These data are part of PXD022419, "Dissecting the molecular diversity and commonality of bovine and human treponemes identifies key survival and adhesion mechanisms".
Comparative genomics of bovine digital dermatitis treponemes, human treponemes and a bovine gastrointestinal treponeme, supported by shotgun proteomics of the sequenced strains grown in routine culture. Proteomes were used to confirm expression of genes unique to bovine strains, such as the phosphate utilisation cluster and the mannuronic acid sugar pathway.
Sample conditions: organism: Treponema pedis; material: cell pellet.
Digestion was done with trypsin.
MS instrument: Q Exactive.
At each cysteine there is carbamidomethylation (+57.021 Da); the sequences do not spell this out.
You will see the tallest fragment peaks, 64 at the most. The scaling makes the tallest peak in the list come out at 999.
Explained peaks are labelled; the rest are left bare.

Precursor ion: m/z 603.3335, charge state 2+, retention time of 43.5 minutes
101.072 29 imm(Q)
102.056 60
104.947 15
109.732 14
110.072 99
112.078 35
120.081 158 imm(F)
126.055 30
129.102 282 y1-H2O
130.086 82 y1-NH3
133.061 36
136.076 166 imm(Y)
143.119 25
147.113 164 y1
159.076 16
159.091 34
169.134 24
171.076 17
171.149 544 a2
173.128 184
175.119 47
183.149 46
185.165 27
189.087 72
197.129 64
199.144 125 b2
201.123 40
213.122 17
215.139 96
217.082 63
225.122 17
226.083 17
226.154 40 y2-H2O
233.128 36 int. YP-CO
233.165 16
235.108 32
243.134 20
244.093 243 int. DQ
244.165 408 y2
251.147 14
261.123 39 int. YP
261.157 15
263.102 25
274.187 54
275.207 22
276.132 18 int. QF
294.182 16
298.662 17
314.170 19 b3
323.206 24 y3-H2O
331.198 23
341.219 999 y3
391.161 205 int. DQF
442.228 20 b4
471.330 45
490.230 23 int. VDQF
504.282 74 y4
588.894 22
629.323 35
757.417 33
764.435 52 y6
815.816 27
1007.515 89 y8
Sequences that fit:
* VVDQFIYPPK, probability 0.99
PTMs: none | Share of listed intensity explained: 72% | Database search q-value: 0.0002 | Precursor neutral mass: 1204.652 Da | Residues the ladder does not order: F5-I6